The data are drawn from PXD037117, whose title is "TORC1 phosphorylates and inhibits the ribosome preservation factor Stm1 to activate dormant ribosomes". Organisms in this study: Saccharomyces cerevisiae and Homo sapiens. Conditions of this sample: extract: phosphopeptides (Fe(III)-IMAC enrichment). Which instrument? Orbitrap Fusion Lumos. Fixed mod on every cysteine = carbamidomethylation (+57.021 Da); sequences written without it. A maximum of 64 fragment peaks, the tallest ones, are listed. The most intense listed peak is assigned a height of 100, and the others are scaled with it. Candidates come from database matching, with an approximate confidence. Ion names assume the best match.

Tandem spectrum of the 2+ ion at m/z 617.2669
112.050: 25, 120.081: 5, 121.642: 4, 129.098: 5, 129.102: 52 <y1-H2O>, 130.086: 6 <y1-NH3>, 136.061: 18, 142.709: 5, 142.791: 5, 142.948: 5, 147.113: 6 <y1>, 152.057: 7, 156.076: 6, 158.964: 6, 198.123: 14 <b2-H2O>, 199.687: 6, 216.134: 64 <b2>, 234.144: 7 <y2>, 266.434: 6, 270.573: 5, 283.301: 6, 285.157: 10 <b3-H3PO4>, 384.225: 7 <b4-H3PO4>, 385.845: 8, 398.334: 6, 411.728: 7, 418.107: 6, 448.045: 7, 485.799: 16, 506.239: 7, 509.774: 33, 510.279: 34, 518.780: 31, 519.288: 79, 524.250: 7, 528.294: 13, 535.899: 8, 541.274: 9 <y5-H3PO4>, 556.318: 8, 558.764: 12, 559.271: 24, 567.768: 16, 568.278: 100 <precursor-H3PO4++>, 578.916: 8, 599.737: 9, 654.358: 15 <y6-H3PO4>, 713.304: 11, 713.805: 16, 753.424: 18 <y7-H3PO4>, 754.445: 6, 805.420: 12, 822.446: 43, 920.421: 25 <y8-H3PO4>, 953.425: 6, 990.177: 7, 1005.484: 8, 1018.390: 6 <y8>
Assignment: SKS[Phospho]VLS[Phospho]THSK
Probability correct: 0.65
Competing matches: SKS[Phospho]VLST[Phospho]HSK (0.30)
The peaks do not settle the modification site.
Precursor neutral mass: 1232.519 Da